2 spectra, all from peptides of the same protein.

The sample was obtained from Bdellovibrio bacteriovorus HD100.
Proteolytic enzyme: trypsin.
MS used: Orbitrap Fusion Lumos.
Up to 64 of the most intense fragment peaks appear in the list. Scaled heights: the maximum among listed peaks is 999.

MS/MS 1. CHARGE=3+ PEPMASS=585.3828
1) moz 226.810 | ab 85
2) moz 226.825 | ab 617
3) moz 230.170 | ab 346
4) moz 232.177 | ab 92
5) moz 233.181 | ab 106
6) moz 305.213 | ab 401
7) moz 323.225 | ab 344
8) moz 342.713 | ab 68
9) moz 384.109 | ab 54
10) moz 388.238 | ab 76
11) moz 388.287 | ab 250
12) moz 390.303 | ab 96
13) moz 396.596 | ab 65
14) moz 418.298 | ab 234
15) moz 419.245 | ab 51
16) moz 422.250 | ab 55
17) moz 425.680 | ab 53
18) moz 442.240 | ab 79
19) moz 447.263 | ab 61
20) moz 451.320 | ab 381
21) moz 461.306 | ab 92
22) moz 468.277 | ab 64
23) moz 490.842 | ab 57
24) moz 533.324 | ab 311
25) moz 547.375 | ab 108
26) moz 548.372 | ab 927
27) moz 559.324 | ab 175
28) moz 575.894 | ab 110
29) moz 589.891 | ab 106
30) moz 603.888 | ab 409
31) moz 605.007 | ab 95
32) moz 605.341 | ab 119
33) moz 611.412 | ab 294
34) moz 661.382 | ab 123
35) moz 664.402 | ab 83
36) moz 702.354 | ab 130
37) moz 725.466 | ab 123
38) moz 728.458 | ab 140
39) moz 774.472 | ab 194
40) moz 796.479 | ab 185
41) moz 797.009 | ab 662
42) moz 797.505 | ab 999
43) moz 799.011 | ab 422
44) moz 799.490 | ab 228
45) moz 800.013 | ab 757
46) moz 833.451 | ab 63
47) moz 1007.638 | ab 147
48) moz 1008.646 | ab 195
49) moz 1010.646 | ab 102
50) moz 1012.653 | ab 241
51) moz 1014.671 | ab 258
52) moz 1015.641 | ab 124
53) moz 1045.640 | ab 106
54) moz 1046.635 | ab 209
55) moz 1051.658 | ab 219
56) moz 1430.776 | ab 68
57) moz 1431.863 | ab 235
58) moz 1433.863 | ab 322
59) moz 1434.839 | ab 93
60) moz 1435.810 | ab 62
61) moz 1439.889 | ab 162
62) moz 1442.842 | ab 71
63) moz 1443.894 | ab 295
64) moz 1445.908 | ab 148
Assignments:
451.320	y1 +K[+304.2071]
548.372	y2 +P
490.842	y3(2+) +K[+304.2071]
575.894	y5(2+) +GL
611.412	y6(2+) +A
418.298	b1 +[+304.2071]-L
533.324	b2 +D
661.382	b4 +AG
774.472	b5 +L
603.888	b6(2+) +K[+304.2071]
390.303	a1
305.213	tag ion
Top candidate: [+304.2071]-LDAGLK[+304.2071]PK[+304.2071] 99%

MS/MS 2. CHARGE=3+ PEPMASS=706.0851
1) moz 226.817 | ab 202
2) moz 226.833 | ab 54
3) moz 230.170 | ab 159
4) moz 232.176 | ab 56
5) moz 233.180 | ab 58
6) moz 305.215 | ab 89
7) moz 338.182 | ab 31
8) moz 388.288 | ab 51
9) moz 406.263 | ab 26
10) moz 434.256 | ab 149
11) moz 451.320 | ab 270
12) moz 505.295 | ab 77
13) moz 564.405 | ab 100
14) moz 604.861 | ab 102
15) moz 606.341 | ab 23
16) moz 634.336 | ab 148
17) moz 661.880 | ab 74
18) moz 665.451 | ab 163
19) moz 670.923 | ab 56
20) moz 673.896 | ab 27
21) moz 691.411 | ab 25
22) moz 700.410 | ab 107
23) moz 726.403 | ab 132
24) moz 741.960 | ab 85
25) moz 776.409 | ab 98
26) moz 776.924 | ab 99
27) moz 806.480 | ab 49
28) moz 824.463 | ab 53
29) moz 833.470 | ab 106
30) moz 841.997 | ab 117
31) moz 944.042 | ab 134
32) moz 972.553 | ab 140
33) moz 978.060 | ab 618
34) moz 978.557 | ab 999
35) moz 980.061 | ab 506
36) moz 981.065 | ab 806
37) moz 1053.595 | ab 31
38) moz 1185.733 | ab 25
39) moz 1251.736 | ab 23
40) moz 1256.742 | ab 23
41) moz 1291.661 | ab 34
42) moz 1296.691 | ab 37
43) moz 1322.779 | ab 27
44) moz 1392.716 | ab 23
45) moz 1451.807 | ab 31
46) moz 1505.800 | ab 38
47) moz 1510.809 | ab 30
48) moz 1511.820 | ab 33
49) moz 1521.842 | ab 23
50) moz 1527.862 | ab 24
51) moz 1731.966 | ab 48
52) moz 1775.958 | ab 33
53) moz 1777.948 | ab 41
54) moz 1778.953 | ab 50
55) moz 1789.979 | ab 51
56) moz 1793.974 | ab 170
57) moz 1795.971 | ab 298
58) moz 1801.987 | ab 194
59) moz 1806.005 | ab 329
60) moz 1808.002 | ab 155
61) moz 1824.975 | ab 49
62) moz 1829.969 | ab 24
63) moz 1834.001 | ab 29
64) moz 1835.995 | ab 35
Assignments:
451.320	y1 +K[+304.2071]
564.405	y2 +L
665.451	y3 +T
670.923	y6(2+) +K[+304.2071]NE
741.960	y8(2+) +AA
806.480	y9(2+) +E
841.997	y10(2+) +A
434.256	b1 +[+304.2071]-E
505.295	b2 +A
634.336	b3 +E
776.409	b5 +AA
604.861	b6(2+) +K[+304.2071]
661.880	b7(2+) +N
1451.807	b8 +E
726.403	b8(2+)
776.924	b9(2+) +T
833.470	b10(2+) +L
824.463	b10-H2O(2+)
406.263	a1
606.341	a3
700.410	precursor-NH3(3+)
305.215	tag ion
Top candidate: [+304.2071]-EAEAAK[+304.2071]NETLK[+304.2071] 99%

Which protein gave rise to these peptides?
Uncharacterized protein (Bd2697, Q6MJS2).

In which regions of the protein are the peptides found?
EAEAAKNETLK (185-195), LDAGLKPK (397-404).

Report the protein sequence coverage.
The protein has 407 residues and they cover 19 of them (5%).